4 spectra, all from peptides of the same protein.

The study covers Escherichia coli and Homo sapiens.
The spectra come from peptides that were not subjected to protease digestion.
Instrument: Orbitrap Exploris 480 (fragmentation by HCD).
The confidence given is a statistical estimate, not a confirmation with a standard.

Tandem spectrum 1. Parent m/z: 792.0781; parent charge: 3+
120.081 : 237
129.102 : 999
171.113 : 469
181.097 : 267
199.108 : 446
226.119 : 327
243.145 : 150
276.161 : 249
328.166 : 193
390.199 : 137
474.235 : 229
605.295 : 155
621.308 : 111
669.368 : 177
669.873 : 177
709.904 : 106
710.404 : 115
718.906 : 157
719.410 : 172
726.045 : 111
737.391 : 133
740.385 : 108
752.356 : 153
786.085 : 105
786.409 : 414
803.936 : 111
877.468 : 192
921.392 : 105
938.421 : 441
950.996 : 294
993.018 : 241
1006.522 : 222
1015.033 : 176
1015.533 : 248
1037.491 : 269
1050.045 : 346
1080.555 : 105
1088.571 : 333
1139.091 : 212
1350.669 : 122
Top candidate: PTFQFFKKGQKVGEFSGANKE (99%)
Fragment annotation: 390.199 y3, 605.295 y6, 752.356 y7, 938.421 y9, 1037.491 y10, 1350.669 y13, 803.936 y15++, 877.468 y16++, 950.996 y17++, 1015.033 y18++, 1088.571 y19++, 726.045 y19+++, 1139.091 y20++, 199.108 b2, 474.235 b4, 621.308 b5, 669.368 b11++, 718.906 b12++, 993.018 b18++, 1050.045 b19++, 921.392 y9-NH3, 1006.522 y18-NH3++, 181.097 b2-H2O, 328.166 b3-H2O, 709.904 b12-H2O++, 710.404 b12-NH3++, 171.113 a2, 786.085 precursor-H2O+++, 786.409 precursor-NH3+++, 243.145 int(NK), 120.081 F immonium, 669.873 b11++ iso1, 719.410 b12++ iso1, 1015.533 y18++ iso1

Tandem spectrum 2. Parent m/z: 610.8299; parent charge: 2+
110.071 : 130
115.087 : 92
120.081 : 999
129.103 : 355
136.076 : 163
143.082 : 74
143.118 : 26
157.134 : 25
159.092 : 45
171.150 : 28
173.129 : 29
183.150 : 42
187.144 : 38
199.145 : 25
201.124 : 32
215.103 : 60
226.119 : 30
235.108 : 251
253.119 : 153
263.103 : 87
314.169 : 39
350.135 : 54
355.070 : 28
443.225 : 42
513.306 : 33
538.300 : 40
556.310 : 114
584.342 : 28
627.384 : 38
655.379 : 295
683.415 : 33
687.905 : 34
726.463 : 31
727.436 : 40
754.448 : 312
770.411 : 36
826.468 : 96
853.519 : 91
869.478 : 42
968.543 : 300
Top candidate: AAGDKLVVVDFS (99%)
Fragment annotation: 253.119 y2, 143.082 b2, 443.225 b5, 556.310 b6, 655.379 b7, 754.448 b8, 853.519 b9, 968.543 b10, 235.108 y2-H2O, 350.135 y3-H2O, 538.300 b6-H2O, 115.087 a2, 627.384 a7, 171.150 int(VV-CO), 199.145 int(VV), 215.103 int(VD), 263.103 int(DF), 314.169 int(VVD), 120.081 F immonium

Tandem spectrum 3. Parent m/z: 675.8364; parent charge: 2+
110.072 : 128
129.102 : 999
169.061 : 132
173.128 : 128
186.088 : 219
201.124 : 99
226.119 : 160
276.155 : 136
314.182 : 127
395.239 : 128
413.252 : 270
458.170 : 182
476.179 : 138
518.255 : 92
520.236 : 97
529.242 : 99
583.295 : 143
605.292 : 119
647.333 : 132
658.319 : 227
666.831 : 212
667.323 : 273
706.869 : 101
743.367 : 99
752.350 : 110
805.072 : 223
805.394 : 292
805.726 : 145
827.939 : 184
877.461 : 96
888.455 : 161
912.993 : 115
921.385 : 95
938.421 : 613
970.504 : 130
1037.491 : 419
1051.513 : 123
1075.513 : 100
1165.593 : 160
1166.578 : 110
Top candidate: GQKVGEFSGANKE (99%)
Fragment annotation: 276.155 y2, 518.255 y5, 605.292 y6, 752.350 y7, 938.421 y9, 1037.491 y10, 1165.593 y11, 583.295 y11++, 647.333 y12++, 186.088 b2, 314.182 b3, 413.252 b4, 1075.513 b11, 921.385 y9-NH3, 169.061 b2-NH3, 395.239 b4-H2O, 666.831 precursor-H2O++, 667.323 precursor-NH3++

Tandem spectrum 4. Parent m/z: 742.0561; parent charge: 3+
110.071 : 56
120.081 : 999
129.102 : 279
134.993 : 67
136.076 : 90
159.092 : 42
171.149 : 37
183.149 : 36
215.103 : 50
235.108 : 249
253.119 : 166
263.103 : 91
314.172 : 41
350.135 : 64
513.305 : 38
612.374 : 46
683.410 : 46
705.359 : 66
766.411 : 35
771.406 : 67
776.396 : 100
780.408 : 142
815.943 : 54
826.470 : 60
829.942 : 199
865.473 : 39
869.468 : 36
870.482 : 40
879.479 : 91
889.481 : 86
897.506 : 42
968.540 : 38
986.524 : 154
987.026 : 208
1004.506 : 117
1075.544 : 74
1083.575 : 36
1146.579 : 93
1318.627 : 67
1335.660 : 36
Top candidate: KTAFQEALDAAGDKLVVVDFS (99%)
Fragment annotation: 253.119 y2, 705.359 b6, 776.396 b7, 889.481 b8, 1004.506 b9, 1075.544 b10, 1146.579 b11, 1318.627 b13, 780.408 b15++, 829.942 b16++, 879.479 b17++, 986.524 b19++, 235.108 y2-H2O, 350.135 y3-H2O, 771.406 b15-H2O++, 215.103 int(VD), 263.103 int(DF), 314.172 int(EAL), 120.081 F immonium, 987.026 b19++ iso1

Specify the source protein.
Thioredoxin (TXN, P10599, Homo sapiens).

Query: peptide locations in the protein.
KTAFQEALDAAGDKLVVVDFS (8-28), AAGDKLVVVDFS (17-28), PTFQFFKKGQKVGEFSGANKE (75-95), GQKVGEFSGANKE (83-95).

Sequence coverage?
The peptides include 42 of the 105 residues of the protein (40%).